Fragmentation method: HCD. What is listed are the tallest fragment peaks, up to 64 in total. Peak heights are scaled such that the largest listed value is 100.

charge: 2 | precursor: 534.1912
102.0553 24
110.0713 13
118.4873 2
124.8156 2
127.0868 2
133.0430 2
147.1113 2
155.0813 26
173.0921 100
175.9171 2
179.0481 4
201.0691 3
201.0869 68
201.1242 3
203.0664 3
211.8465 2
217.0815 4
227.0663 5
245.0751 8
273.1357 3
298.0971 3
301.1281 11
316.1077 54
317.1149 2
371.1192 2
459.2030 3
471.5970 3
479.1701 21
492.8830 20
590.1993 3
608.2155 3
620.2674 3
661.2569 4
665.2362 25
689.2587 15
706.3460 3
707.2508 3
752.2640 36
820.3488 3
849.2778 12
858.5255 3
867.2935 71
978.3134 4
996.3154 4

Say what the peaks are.
imm. E 102.06, imm. H 110.07, imm. C(cam) 133.04, a2+ 173.09, y1+ 179.05, b2+ 201.09, internal DS 203.07, internal ED-CO 217.08, internal ED-H2O 227.07, internal ED 245.08, internal YH-CO 273.14, y2-H2O+ 298.10, internal YH 301.13, y3+ 479.17, y4-H2O+ 590.20, y4+ 608.22, y5+ 665.24, b7+ 752.26, y7-H2O+ 849.28, y7+ 867.29, y8-H2O+ 978.31

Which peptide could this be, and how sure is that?
AEDSGEYHC[Carbamidomethyl] (confident)

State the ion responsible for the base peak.
The peak at m/z 173.0921 comes from a2+, that is, the first 2 residues (AE), charge 1+, minus CO.

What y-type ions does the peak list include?
y1, y3, y4, y5 and y7.

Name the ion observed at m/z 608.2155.
The peak at m/z 608.2155 comes from y4+, that is, the last 4 residues (EYHC), charge 1+.